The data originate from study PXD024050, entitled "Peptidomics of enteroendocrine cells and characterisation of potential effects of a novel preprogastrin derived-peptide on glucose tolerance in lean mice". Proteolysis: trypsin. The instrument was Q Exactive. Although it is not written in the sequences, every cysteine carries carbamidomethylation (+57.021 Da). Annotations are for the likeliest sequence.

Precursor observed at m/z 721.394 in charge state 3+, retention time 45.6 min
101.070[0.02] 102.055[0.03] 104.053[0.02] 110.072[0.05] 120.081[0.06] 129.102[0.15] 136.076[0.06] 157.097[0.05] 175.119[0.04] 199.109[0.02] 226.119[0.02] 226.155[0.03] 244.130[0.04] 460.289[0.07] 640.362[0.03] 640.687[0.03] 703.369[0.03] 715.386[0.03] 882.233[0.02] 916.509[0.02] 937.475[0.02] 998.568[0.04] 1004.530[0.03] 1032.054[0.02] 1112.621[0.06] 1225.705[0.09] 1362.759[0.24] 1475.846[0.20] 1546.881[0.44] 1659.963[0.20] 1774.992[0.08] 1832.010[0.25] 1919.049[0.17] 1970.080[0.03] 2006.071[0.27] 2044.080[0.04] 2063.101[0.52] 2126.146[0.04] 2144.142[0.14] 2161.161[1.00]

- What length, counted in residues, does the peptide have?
  The peptide has 21 residues.

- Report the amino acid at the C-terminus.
  Arginine, written R.

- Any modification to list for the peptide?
  Modifications to report: none.

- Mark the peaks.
  175.119 y1 +R
460.289 y4 +SVV
998.568 y9
1112.621 y10 +N
1225.705 y11 +L
1362.759 y12 +H
1475.846 y13 +L
1546.881 y14 +A
1659.963 y15 +I
1774.992 y16 +D
1832.010 y17 +G
916.509 y17^2
1919.049 y18 +S
2006.071 y19 +S
2063.101 y20 +G
1032.054 y20^2
157.097 b2 +VG
244.130 b3 +S
937.475 b10
226.119 b3-H2O
129.102 a2
715.386 precursor-H2O^3
110.072 H immonium

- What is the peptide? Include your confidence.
  #1 VGSSGDIALHLNPRIGDSVVR (confidence 99%)